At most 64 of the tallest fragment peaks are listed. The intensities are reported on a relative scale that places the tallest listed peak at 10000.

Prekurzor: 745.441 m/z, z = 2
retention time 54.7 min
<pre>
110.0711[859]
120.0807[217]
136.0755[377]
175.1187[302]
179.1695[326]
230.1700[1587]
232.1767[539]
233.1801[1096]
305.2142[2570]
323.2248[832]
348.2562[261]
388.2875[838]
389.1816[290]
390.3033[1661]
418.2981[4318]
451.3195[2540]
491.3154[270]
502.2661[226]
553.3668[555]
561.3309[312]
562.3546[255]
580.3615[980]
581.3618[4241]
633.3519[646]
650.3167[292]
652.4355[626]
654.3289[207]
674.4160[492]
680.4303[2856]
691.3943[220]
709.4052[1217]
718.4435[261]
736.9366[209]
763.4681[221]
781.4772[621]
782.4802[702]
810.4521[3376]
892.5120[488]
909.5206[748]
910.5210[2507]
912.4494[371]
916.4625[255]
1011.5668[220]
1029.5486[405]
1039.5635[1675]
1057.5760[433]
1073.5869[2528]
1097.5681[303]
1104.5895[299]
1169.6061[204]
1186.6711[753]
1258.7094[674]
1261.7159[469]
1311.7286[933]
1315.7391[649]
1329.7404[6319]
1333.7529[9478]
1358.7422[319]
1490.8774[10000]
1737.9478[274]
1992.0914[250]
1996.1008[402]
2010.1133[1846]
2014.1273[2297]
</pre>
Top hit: [TMTpro]-LYVTEEK[TMTpro] (prob. 99%)
Modifications: a TMTpro tag on the N-terminus and a TMTpro tag on K7 | Chemical formula: C56[13C]14H114N10[15N]4O20 | Calculated mass: 1488.8685 Da | Intensity explained: 39% | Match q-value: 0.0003
Fragment annotation: 136.08 [imm(Y)], 305.21 [whole tag], 390.30 [a1], 418.30 [b1], 451.32 [y1], 553.37 [a2], 562.35 [y2-H2O], 580.36 [y2], 581.36 [b2], 652.44 [a3], 680.43 [b3], 691.39 [y3-H2O], 709.41 [y3], 763.47 [b4-H2O], 781.48 [b4], 810.45 [y4], 892.51 [b5-H2O], 909.52 [y5], 910.52 [b5], 1011.57 [a6], 1039.56 [b6]

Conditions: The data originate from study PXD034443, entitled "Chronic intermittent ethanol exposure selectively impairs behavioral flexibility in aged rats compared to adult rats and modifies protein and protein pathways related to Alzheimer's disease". The sample under study is from Rattus norvegicus. Conditions of this sample: material: hippocampus; time: aged (70 weeks old at start); tmt mix: ethanol gavage and water gavage rats; fraction: 17. Protease for the digest: trypsin. Which instrument? Q Exactive HF.